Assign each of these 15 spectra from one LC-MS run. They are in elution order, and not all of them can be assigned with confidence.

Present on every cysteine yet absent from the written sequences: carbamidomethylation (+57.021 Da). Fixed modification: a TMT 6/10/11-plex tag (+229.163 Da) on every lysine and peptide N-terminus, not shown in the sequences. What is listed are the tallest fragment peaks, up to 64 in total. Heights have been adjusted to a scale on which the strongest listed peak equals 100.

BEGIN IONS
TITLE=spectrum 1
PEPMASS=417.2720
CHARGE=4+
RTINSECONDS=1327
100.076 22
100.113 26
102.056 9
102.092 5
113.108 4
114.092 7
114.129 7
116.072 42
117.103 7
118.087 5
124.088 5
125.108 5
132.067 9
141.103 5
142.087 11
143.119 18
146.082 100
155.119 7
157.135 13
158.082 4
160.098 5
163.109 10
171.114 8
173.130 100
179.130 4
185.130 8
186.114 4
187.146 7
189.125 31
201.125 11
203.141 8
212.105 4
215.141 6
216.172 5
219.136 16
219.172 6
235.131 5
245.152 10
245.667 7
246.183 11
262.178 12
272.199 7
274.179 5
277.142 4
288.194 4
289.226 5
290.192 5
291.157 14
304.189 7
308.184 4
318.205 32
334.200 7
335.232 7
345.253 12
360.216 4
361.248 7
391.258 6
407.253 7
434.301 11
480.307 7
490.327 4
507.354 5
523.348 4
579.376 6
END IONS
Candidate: unidentified
Observed mass: 1665.059 Da

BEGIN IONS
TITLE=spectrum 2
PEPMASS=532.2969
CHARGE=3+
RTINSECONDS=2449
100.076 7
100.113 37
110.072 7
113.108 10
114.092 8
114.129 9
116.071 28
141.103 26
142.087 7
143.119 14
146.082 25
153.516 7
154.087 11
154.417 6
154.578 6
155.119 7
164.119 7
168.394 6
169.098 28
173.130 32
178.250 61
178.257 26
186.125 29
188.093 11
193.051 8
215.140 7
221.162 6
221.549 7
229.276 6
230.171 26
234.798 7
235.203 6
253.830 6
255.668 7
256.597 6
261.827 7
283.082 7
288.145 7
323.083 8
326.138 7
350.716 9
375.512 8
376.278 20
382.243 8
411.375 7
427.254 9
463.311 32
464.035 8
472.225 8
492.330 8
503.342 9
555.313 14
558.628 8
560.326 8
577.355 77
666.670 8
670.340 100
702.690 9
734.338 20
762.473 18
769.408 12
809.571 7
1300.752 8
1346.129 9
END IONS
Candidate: none found
Observed mass: 1593.869 Da

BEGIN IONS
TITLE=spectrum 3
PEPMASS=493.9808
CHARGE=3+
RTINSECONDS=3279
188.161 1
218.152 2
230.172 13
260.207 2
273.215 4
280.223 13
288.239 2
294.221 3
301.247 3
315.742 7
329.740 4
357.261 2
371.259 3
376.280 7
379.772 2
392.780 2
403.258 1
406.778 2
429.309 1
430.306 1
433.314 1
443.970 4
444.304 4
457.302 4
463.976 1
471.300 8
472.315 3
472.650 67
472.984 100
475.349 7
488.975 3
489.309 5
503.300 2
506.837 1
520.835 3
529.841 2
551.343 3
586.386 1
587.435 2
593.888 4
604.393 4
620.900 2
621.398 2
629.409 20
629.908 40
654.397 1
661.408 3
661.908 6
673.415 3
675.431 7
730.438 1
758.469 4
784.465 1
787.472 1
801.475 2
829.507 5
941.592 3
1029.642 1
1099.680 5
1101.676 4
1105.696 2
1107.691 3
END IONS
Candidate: KAM[Oxidation]AEVK, probability 0.90
Mods: oxidation on M3
Observed mass: 1478.921 Da
Peaks accounted for: 230.172 is cleaved tag, 294.221 is b1^2, 329.740 is b2^2, 376.280 is y1, 403.258 is b3^2, 472.650 is prec-CH4SO^3, 472.984 is prec-CH4SO^3 iso1, 475.349 is y2, 503.300 is b5^2, 586.386 is y3-H2O, 587.435 is b1, 604.393 is y3, 675.431 is y4, 758.469 is y5-CH4SO, 829.507 is y6-CH4SO, 941.592 is b5-CH4SO

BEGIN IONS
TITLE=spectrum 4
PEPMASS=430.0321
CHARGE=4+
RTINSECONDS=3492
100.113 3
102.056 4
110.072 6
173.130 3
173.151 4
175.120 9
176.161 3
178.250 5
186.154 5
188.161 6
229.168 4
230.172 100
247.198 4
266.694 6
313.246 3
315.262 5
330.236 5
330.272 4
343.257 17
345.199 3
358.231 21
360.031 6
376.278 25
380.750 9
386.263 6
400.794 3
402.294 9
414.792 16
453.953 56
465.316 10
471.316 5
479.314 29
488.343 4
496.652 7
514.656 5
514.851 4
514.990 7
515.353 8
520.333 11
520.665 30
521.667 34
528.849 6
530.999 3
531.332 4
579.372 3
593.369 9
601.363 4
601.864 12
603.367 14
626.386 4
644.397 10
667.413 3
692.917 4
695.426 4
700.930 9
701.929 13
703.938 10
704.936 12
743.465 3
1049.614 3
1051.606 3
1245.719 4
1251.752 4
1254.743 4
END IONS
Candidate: QLKEVERK, probability 0.98
Mods: only the fixed ones
Observed mass: 1716.099 Da
Peaks accounted for: 102.056 is immonium E, 230.172 is cleaved tag, 266.694 is y2^2, 330.236 is a1, 358.231 is b1, 376.278 is y1, 380.750 is y4^2, 414.792 is b3^2, 471.316 is b2, 479.314 is b4^2, 515.353 is y2-NH3, 520.333 is b5-NH3^2, 528.849 is b5^2, 593.369 is b6^2, 644.397 is y3-NH3, 743.465 is y4-NH3

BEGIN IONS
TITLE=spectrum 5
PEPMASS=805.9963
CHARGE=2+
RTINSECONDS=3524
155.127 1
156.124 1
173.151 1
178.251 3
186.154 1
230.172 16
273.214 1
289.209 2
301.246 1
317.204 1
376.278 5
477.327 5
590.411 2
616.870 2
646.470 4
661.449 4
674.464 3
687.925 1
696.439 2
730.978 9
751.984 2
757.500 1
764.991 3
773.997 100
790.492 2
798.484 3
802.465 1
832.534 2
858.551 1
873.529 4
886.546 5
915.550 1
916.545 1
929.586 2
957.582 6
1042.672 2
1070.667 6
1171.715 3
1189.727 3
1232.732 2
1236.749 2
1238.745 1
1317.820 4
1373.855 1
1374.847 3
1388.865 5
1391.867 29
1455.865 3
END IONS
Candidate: SKM[Oxidation]EAITK, probability 0.90
Mods: oxidation on M3
Observed mass: 1609.978 Da
Peaks accounted for: 230.172 is cleaved tag, 289.209 is a1, 317.204 is b1, 376.278 is y1, 477.327 is y2, 590.411 is y3, 646.470 is a2, 661.449 is y4, 674.464 is b2, 757.500 is b3-CH4SO, 773.997 is prec-CH4SO^2, 790.492 is y5, 873.529 is y6-CH4SO, 886.546 is b4-CH4SO, 957.582 is b5-CH4SO, 1070.667 is b6-CH4SO, 1171.715 is b7-CH4SO

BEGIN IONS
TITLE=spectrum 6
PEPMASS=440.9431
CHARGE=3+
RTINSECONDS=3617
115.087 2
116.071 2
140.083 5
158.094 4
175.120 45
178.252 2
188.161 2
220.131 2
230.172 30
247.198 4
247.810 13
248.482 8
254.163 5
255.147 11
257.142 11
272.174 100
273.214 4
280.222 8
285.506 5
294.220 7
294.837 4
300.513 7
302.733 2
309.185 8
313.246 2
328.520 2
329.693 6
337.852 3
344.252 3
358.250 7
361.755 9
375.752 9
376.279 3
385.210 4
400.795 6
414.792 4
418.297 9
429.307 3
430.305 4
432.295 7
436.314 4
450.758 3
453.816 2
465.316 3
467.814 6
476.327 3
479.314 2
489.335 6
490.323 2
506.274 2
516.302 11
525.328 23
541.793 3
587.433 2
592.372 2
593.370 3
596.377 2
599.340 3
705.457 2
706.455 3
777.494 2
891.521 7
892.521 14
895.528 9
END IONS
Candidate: KYIADPR, probability 0.80 / something unlisted, probability 0.20
Observed mass: 1319.807 Da
Peaks accounted for: 158.094 is y1-NH3, 175.120 is y1, 230.172 is cleaved tag, 254.163 is y2-H2O, 255.147 is y2-NH3, 272.174 is y2, 294.220 is b1^2, 375.752 is b2^2, 432.295 is b3^2, 467.814 is b4^2, 525.328 is b5^2, 587.433 is b1

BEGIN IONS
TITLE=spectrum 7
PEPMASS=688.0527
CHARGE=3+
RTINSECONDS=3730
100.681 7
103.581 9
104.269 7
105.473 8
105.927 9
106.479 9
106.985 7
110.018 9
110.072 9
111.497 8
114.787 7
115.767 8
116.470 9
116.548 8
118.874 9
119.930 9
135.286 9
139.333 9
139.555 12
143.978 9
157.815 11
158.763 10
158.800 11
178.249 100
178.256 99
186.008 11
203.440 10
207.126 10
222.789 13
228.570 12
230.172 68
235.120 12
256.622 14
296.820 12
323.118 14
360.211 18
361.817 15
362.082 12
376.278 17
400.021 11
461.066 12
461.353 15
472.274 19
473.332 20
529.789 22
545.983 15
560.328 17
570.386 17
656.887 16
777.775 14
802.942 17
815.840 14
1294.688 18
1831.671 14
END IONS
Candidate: no peptide assigned
Observed mass: 2061.136 Da

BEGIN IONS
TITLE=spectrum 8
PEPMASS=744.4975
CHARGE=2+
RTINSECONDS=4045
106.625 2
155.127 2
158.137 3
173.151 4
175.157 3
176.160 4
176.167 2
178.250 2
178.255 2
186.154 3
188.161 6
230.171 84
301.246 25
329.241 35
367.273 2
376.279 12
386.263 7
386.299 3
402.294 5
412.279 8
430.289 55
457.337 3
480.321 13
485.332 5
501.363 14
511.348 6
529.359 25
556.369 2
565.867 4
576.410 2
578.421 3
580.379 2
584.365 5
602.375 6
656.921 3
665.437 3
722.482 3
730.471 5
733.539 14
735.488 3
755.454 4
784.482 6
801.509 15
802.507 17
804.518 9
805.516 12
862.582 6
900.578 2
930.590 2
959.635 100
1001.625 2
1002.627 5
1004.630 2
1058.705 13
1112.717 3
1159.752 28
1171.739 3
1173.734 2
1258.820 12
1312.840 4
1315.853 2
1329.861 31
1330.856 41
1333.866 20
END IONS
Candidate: VTVPEKK, probability 0.90
Mods: only the fixed ones
Observed mass: 1486.980 Da
Peaks accounted for: 230.171 is cleaved tag, 301.246 is a1, 329.241 is b1, 376.279 is y1, 402.294 is a2, 412.279 is b2-H2O, 430.289 is b2, 480.321 is y4^2, 501.363 is a3, 511.348 is b3-H2O, 529.359 is b3, 580.379 is y6^2, 584.365 is internal PEK, 733.539 is y2, 735.488 is prec-H2O^2, 755.454 is b5, 862.582 is y3, 959.635 is y4, 1058.705 is y5, 1112.717 is b6, 1159.752 is y6

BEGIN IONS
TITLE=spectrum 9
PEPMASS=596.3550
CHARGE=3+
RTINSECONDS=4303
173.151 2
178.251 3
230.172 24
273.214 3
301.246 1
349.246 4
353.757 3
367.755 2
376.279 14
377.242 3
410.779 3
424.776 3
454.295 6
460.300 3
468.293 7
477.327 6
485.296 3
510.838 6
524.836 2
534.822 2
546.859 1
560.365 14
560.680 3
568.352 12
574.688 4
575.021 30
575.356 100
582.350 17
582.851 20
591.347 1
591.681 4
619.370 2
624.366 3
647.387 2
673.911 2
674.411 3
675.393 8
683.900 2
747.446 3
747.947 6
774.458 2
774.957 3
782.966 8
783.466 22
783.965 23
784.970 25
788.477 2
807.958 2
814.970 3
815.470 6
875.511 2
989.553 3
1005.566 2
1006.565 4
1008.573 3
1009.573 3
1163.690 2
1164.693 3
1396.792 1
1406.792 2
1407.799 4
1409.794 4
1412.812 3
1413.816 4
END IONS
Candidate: FKNSLDM[Oxidation]TK, probability 0.90
Mods: oxidation on M7
Observed mass: 1786.043 Da
Peaks accounted for: 230.172 is cleaved tag, 349.246 is a1, 367.755 is b2^2, 376.279 is y1, 377.242 is b1, 424.776 is b3^2, 460.300 is y2-NH3, 468.293 is b4^2, 477.327 is y2, 524.836 is b5^2, 560.365 is y3-CH4SO, 575.021 is prec-CH4SO^3, 582.350 is b6^2, 582.851 is b6^2 iso1, 624.366 is y3, 675.393 is y4-CH4SO, 788.477 is y5-CH4SO, 875.511 is y6-CH4SO, 989.553 is y7-CH4SO, 1163.690 is b6, 1164.693 is b6 iso1

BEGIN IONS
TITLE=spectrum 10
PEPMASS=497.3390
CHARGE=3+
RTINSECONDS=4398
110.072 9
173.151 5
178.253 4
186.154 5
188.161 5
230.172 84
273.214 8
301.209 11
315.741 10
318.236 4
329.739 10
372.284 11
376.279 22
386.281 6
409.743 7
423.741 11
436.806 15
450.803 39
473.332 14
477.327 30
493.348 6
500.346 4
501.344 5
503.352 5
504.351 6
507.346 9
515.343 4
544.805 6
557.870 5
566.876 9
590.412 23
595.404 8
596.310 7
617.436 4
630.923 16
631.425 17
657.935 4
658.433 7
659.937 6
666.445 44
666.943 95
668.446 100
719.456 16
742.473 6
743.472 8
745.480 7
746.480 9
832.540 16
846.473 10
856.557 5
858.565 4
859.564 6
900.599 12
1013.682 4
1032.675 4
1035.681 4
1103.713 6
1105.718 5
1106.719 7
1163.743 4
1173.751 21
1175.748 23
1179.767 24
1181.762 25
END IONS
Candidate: AKLEITK, probability 0.95
Mods: only the fixed ones
Observed mass: 1488.995 Da
Peaks accounted for: 230.172 is cleaved tag, 273.214 is a1, 301.209 is b1, 329.739 is b2^2, 376.279 is y1, 386.281 is b3^2, 450.803 is b4^2, 477.327 is y2, 507.346 is b5^2, 557.870 is b6^2, 590.412 is y3, 595.404 is y6^2, 719.456 is y4, 832.540 is y5, 900.599 is b4, 1013.682 is b5

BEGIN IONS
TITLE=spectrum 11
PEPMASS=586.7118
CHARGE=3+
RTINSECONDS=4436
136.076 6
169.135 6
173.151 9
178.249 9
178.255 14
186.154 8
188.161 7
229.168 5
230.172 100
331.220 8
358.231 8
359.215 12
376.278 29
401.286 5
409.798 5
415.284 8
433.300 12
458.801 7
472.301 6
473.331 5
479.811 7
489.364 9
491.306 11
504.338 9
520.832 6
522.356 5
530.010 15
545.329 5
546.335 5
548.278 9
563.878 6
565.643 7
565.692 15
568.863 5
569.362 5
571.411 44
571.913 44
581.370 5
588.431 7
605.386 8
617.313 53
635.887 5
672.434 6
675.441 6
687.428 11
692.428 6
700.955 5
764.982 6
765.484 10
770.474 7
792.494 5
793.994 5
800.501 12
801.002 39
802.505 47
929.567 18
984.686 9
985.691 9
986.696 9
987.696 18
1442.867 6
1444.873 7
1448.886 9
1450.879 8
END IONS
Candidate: QGSDPVKVLK, probability 0.85 / something unlisted, probability 0.15
Mods: only the fixed ones
Observed mass: 1757.114 Da
Peaks accounted for: 230.172 is cleaved tag, 358.231 is b1, 376.278 is y1, 489.364 is y2, 571.411 is y6^2, 571.913 is y6^2 iso1, 588.431 is y3, 617.313 is b4, 672.434 is y8^2, 700.955 is y9^2

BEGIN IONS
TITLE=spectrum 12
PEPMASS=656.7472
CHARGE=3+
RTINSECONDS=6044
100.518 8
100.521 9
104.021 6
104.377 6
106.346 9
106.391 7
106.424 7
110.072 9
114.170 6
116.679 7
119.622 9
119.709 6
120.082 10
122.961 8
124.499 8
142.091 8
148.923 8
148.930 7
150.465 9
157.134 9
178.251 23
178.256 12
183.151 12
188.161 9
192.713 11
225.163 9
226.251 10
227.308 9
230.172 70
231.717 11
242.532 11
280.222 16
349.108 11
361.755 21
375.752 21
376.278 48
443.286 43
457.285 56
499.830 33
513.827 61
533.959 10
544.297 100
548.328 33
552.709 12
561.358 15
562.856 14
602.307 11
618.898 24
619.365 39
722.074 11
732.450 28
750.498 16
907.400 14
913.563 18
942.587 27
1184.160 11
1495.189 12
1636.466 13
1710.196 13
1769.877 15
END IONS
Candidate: KYYLPLLAGDK, probability 0.95
Mods: only the fixed ones
Observed mass: 1967.220 Da
Peaks accounted for: 230.172 is cleaved tag, 375.752 is b2^2, 376.278 is y1, 457.285 is b3^2, 513.827 is b4^2, 548.328 is y3, 618.898 is b6^2, 619.365 is y4, 732.450 is y5, 750.498 is b2, 913.563 is b3, 942.587 is y7

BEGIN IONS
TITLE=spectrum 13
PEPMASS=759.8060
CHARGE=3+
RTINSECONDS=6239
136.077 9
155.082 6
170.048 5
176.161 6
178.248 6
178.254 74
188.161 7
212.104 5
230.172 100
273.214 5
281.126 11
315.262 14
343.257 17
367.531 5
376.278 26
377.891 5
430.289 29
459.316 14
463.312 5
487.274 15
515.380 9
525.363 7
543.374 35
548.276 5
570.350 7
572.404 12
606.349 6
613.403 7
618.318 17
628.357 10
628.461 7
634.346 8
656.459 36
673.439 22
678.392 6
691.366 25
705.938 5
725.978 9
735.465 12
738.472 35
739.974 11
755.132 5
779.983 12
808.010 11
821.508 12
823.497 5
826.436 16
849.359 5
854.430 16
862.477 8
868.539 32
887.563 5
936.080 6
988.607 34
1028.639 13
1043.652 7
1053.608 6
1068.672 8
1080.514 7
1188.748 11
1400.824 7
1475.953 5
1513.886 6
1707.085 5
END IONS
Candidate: LSLLPDKPGVYLM[Oxidation]K, probability 0.95
Mods: oxidation on M13
Observed mass: 2276.396 Da
Peaks accounted for: 136.077 is immonium Y, 230.172 is cleaved tag, 315.262 is a1, 343.257 is b1, 376.278 is y1, 430.289 is b2, 459.316 is y2-CH4SO, 515.380 is a3, 525.363 is b3-H2O, 543.374 is b3, 570.350 is internal PDK, 572.404 is y3-CH4SO, 613.403 is b7^2, 628.461 is a4, 656.459 is b4, 735.465 is y4-CH4SO, 738.472 is prec-CH4SO^3, 739.974 is b10^2, 821.508 is b11^2, 823.497 is internal PDKPGV, 868.539 is b6, 988.607 is y7-CH4SO

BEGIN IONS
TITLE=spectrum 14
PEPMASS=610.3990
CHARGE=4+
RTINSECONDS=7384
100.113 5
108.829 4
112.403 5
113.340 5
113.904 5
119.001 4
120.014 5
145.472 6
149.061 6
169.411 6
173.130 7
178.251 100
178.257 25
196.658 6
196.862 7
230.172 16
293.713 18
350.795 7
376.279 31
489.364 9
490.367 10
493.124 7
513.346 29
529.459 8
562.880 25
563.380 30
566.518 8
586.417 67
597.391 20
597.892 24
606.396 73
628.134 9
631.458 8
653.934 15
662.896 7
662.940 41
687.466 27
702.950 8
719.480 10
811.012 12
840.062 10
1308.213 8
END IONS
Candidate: EKPVLVSLINSLTPLK, probability 0.99
Mods: only the fixed ones
Observed mass: 2437.567 Da
Peaks accounted for: 230.172 is cleaved tag, 293.713 is y3^2, 376.279 is y1, 489.364 is y2, 513.346 is b5^2, 562.880 is b6^2, 563.380 is b6^2 iso1, 586.417 is y3, 597.391 is b7-H2O^2, 597.892 is b7-H2O^2 iso1, 606.396 is b7^2, 653.934 is b8-H2O^2, 662.940 is b8^2, 687.466 is y4, 719.480 is b9^2, 811.012 is b11-H2O^2

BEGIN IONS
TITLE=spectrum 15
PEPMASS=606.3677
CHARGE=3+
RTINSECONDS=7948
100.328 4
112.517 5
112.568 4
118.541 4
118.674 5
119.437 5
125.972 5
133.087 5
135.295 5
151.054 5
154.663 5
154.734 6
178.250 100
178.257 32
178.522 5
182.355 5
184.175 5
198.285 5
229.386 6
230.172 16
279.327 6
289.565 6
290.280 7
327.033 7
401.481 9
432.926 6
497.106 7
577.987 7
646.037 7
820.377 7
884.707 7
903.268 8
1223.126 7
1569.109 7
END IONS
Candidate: none found
Observed mass: 1816.081 Da

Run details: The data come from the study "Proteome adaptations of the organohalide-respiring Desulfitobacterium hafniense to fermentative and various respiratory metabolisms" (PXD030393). Organism: Desulfitobacterium hafniense DCB-2. Peptides were produced with trypsin as the protease. The instrument was Orbitrap Fusion Lumos, and the fragmentation method was HCD.